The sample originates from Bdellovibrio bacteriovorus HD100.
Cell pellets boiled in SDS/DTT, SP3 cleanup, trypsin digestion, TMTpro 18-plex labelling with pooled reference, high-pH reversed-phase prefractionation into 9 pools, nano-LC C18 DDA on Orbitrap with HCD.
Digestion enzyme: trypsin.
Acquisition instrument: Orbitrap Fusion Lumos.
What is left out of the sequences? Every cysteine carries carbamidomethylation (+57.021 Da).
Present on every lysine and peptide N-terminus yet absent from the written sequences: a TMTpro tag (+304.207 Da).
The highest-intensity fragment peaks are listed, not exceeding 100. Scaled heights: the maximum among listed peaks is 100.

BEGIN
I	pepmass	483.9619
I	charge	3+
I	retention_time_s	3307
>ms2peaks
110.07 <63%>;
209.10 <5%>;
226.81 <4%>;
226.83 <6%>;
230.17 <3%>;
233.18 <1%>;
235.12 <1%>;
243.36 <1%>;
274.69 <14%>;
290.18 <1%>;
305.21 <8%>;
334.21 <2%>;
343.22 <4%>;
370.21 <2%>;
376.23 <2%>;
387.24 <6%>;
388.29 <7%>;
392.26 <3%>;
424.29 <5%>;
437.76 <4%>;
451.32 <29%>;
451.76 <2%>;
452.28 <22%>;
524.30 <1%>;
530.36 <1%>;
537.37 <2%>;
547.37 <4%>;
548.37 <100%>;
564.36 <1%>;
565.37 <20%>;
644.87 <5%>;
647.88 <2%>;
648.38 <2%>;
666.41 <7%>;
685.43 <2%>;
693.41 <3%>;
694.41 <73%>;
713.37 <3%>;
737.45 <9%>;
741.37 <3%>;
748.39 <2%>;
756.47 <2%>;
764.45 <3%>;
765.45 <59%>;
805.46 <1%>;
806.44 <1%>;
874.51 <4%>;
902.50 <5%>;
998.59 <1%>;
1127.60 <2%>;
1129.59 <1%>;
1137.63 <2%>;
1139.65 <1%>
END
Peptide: FLEAHPK 99%
Chemical formula: C56[13C]14H110N12[15N]4O16
Calculated monoisotopic mass: 1448.8637 Da
Explained intensity: 84%
Source protein: Cys/Met metabolism lyase (PLP-dependent) (Bd1386, Q6MN74)
Location: 298-304
Residues whose order the peaks leave open: none
Annotation:
immonium H: 110.07
int. AH: 209.10
int. HP: 235.12
y2++: 274.69
whole tag: 305.21
y3++: 343.22
a1: 424.29
y1: 451.32
b5++: 451.76
b1: 452.28
y2-H2O: 530.36
a2: 537.37
y2: 548.37
b2: 565.37
a3: 666.41
y3: 685.43
b3: 694.41
a4: 737.45
y4: 756.47
b4: 765.45
a5: 874.51
b5: 902.50
y6: 998.59